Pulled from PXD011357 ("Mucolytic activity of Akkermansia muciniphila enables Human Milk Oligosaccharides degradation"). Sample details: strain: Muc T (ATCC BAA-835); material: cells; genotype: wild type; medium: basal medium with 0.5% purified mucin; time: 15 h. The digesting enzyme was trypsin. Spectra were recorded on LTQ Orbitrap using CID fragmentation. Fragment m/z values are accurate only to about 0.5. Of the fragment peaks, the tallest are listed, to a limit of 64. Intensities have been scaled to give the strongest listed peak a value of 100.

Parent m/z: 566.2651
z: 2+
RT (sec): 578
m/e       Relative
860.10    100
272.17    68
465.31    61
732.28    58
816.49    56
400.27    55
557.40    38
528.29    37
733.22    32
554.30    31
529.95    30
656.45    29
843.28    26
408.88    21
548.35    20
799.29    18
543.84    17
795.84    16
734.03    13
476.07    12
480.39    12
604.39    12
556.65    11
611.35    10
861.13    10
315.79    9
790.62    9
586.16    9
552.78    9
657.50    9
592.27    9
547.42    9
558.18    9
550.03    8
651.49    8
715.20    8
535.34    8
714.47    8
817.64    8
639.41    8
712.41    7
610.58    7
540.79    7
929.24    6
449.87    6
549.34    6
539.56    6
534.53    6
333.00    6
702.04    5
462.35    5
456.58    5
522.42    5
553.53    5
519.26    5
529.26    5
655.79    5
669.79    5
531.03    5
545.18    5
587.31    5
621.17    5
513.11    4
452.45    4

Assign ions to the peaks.
mz,ion
272.17,y2
400.27,y3
528.29,y4
656.45,y5
816.49,y6
408.88,y6++
465.31,y7++
476.07,b4
604.39,b5
732.28,b6
639.41,y5-NH3
799.29,y6-NH3
586.16,b5-H2O
715.20,b6-NH3
843.28,b7-NH3
557.40,p-H2O++
529.26,y4 M+1
657.50,y5 M+1
733.22,b6 M+1
817.64,y6 M+1

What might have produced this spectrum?
* SDIC[Carbamidomethyl]QQQPR (almost certain)

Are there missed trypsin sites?
None were missed.

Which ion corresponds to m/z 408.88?
mz=408.88; ion=y6++; description=the last 6 residues (CQQQPR), charge 2+

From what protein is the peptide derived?
Squalene/phytoene synthase (Amuc_1464, B2UL13), residues 103 to 111.

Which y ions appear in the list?
y2, y3, y4, y5, y6 and y7.